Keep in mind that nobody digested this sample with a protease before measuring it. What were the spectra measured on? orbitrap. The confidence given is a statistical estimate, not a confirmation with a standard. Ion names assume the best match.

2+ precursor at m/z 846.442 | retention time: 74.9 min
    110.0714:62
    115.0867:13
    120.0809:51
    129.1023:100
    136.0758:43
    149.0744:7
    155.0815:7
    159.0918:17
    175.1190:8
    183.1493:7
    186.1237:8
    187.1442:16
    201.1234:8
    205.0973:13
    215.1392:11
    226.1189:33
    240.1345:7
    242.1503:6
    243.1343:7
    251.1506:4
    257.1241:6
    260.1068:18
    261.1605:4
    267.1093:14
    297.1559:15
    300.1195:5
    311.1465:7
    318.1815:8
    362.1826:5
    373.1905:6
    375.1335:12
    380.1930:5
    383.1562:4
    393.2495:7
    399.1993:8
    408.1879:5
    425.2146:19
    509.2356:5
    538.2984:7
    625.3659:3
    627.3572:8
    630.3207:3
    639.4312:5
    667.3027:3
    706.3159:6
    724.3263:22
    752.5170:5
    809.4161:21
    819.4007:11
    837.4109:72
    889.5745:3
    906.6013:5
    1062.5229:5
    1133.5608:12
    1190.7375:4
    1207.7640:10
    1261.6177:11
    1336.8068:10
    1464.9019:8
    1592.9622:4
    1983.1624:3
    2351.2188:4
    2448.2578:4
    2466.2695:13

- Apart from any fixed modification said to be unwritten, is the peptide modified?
  Modifications to report: none.

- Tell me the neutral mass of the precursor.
  1690.869 Da, which is the difference m/z − 1.00728 multiplied by 2.

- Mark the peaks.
  205.0973 is y1 +W; 318.1815 is y2 +L; 267.1093 is b2 +HE; 380.1930 is b3 +I; 509.2356 is b4 +E; 667.3027 is b6 +GT; 724.3263 is b7 +G; 837.4109 is b8 +L; 1062.5229 is b10 +PQ; 1133.5608 is b11 +A; 1261.6177 is b12 +Q; 362.1826 is b3-18; 706.3159 is b7-18; 819.4007 is b8-18; 809.4161 is a8; 297.1559 is internal-PQA; 425.2146 is internal-PQAQ; 538.2984 is internal-PQAQL; 110.0714 is immonium H; 159.0918 is immonium W

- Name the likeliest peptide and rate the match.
  HEIEGTGLPQAQLLW
Conf.: secure, 99%

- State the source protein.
  Protein Niban 2 (NIBAN2, Q96TA1), residues 46 to 60.